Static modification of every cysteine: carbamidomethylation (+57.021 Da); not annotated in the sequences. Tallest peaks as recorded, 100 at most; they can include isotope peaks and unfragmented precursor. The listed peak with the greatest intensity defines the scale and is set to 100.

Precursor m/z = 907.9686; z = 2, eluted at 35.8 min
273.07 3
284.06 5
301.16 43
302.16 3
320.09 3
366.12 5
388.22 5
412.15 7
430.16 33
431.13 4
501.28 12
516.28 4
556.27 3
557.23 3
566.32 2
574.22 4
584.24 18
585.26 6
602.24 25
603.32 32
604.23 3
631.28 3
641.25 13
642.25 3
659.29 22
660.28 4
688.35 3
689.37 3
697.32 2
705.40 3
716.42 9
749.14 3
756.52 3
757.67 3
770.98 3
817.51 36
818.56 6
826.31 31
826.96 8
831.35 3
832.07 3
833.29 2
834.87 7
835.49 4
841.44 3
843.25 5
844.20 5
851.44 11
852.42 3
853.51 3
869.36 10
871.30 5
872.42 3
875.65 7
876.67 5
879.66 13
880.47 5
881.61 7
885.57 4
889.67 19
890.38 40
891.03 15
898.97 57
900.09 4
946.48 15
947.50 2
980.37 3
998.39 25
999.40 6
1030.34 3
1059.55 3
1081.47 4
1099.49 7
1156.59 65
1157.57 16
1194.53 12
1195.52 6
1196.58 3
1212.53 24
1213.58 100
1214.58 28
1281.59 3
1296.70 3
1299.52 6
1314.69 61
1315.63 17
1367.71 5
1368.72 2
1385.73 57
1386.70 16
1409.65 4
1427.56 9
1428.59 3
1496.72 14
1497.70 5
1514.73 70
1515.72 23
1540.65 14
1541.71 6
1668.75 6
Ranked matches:
1) YHEATGPLETISQLQK - 99%
Modified residues: none
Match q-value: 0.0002
Neutral mass: 1813.923 Da
Residues the ladder does not order: none
Labelled peaks: 388.22: y3+; 516.28: y4+; 603.32: y5+; 716.42: y6+; 817.51: y7+; 946.48: y8+; 1059.55: y9+; 1156.59: y10+; 1213.58: y11+; 1314.69: y12+; 1385.73: y13+; 1514.73: y14+; 826.31: y15++; 301.16: b2+; 430.16: b3+; 501.28: b4+; 602.24: b5+; 659.29: b6+; 869.36: b8+; 998.39: b9+; 1099.49: b10+; 1212.53: b11+; 1299.52: b12+; 1427.56: b13+; 1540.65: b14+; 1668.75: b15+; 1296.70: y12-H2O+; 1367.71: y13-H2O+; 1496.72: y14-H2O+; 412.15: b3-H2O+; 584.24: b5-H2O+; 641.25: b6-H2O+; 851.44: b8-H2O+; 980.37: b9-H2O+; 1081.47: b10-H2O+; 1194.53: b11-H2O+; 1281.59: b12-H2O+; 1409.65: b13-H2O+; 273.07: a2+; 574.22: a5+; 631.28: a6+; 898.97: prec-H2O++; 431.13: b3+ isotope; 604.23: y5+ isotope; 660.28: b6+ isotope; 818.56: y7+ isotope; 852.42: b8-H2O+ isotope; 947.50: y8+ isotope; 999.40: b9+ isotope; 1157.57: y10+ isotope; 1195.52: b11-H2O+ isotope; 1214.58: y11+ isotope; 1315.63: y12+ isotope; 1386.70: y13+ isotope; 1428.59: b13+ isotope; 1515.72: y14+ isotope; 1541.71: b14+ isotope

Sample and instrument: These are CID spectra acquired on Orbitrap Fusion ETD. Expect fragment mass errors of up to 0.5 m/z. The peptides are synthetic standards.